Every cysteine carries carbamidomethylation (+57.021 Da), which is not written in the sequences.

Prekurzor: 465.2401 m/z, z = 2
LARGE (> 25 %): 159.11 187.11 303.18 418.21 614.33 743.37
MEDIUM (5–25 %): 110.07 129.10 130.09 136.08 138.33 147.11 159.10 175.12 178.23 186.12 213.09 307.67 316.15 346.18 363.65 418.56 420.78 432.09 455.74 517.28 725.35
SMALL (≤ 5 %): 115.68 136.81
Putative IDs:
* SVEPVDQR: high
Chemical formula: C38H64N12O15
Calculated monoisotopic mass: 928.4614 Da
Intensity explained: 77%
Bond coverage: 6 of 7
From protein: Major vault protein (Mvp, Q9EQK5)
Protein positions: 642-649
Residues whose order the peaks leave open: S1-V2
Ions assigned: 159.11 [a_2], 614.33 [y_5], 187.11 [b_2], 743.37 [y_6], 303.18 [y_2], 418.21 [y_3], 307.67 [y_5^2+], 175.12 [y_1], 725.35 [y_6-H2O], 316.15 [b_3], 517.28 [y_4]

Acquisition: Sample organism: Mus musculus. Conditions of this sample: strain: MIN6; material: small extracellular vesicles from beta cells. The protein sample was treated with trypsin for digestion. Acquisition details: instrument Orbitrap Fusion Lumos, fragmentation HCD.